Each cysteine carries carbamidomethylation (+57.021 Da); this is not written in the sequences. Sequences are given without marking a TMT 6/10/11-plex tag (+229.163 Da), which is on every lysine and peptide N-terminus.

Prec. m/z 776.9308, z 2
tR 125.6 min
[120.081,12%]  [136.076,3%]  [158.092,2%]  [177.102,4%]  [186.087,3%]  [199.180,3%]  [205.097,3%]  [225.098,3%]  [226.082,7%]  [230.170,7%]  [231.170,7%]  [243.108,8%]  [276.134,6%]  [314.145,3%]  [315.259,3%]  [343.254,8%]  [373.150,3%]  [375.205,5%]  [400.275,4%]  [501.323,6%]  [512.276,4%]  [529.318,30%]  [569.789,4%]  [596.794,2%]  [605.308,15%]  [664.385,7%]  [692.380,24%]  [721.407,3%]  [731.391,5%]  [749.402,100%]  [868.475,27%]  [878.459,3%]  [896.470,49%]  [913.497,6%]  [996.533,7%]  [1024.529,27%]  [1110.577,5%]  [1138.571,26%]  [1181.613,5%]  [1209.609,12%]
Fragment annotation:
mz,ion
120.081,imm F
136.076,imm Y
158.092,internal-NA-CO
177.102,internal-GF-CO
186.087,internal-NA
205.097,internal-GF
230.170,cleaved tag
231.170,y2
243.108,internal-QN
276.134,internal-FQ
314.145,internal-QNA
315.259,a1
343.254,b1
400.275,b2
501.323,a3
529.318,b3
664.385,a4
692.380,b4
721.407,a5
731.391,b5-H2O
749.402,b5
868.475,a6
878.459,b6-H2O
896.470,b6
996.533,a7
1024.529,b7
1110.577,a8
1138.571,b8
1181.613,a9
1209.609,b9
Candidate sequences: {"LGEYGFQNAILV": "possible, 50%", "LGEYGFQNALIV": "possible, 50%"}
The I/L forms fit the peaks equally well.

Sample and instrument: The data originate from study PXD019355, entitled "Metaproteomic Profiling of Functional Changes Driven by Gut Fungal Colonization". Sample origin: Mus musculus. The peptides result from digestion with trypsin. These are HCD spectra acquired on Orbitrap Fusion Lumos.